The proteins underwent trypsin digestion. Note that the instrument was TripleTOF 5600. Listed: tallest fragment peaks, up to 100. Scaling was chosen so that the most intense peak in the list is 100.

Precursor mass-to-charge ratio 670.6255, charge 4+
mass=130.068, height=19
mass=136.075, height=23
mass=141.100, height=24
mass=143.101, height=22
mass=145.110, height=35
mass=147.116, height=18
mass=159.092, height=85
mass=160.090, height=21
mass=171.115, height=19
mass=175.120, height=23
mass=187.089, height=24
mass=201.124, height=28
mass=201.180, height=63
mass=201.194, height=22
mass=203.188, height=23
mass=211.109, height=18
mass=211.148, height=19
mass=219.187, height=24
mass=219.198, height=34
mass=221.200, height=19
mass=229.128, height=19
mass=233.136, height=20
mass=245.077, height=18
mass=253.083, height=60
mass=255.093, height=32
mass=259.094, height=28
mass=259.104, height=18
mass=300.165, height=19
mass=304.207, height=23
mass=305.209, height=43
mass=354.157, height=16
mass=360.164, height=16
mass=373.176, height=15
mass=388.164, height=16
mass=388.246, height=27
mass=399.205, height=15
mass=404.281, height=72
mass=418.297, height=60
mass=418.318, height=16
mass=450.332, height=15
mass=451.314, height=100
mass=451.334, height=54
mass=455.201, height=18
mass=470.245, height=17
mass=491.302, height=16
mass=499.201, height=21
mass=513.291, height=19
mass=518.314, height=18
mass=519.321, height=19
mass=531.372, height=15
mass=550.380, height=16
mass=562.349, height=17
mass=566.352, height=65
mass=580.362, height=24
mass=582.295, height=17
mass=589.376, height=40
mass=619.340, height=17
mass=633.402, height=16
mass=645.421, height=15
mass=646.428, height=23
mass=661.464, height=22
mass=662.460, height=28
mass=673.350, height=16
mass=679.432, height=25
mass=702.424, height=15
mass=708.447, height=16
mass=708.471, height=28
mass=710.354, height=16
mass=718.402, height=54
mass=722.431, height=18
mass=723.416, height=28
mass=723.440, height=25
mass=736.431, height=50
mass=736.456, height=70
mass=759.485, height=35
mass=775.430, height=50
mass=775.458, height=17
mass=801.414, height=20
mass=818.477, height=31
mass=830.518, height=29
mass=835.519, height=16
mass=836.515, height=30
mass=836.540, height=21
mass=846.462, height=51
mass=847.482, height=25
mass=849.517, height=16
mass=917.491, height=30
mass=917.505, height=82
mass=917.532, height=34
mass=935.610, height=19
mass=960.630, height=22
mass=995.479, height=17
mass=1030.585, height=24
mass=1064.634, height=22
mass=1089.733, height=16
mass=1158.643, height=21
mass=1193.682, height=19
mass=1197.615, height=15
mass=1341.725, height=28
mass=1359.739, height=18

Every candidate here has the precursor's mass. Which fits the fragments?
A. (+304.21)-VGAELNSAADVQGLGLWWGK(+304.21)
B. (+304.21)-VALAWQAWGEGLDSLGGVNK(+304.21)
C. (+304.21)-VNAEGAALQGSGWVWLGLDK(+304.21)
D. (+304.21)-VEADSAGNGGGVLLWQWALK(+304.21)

C, namely (+304.21)-VNAEGAALQGSGWVWLGLDK(+304.21).

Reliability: 99%
Fragment ions: imm. W (159.092); int(GSGW) (388.164); b1 (404.281); y1 (451.314); b2 (518.314); y2 (566.352); y3 (679.432); b4 (718.402); y4 (736.456); b5 (775.430); b6 (846.462); b7 (917.505); b8 (1030.585); b9 (1158.643); b12-H2O (1341.725); b12 (1359.739)